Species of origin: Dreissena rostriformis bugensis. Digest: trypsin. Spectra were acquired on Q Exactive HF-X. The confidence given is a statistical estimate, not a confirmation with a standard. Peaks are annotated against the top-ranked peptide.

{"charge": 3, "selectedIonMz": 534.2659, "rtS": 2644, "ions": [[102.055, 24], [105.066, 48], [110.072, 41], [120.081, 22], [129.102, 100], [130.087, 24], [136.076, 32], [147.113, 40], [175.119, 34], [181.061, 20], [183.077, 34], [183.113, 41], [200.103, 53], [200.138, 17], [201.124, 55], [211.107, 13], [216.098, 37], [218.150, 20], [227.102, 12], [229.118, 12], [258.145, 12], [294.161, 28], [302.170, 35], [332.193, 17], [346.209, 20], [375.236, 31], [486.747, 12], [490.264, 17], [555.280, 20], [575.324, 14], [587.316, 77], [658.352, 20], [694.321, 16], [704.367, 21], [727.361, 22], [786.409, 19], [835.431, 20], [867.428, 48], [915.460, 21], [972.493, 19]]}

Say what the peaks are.
y1 +R = 175.12 | y3 +SL = 375.24 | y4 +D = 490.26 | y5 +P = 587.32 | y5(2+) = 294.16 | y6 +A = 658.35 | y7 +Q = 786.41 | y8 +E = 915.46 | b2 +EV = 229.12 | b2-H2O = 211.11 | a1 = 102.06 | a2 = 201.12

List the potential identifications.
1. EVEEAKEQAPDSLR [99%]

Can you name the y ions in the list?
y1, y3, y4, y5, y6, y7 and y8.

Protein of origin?
Nucleoside diphosphate kinase-like domain-containing protein (DPMN_182175, A0A9D4I4C9, Dreissena polymorpha), residues 261 to 274.

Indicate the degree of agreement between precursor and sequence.
The deviation from the calculated m/z of 534.2653 is +1.1 ppm.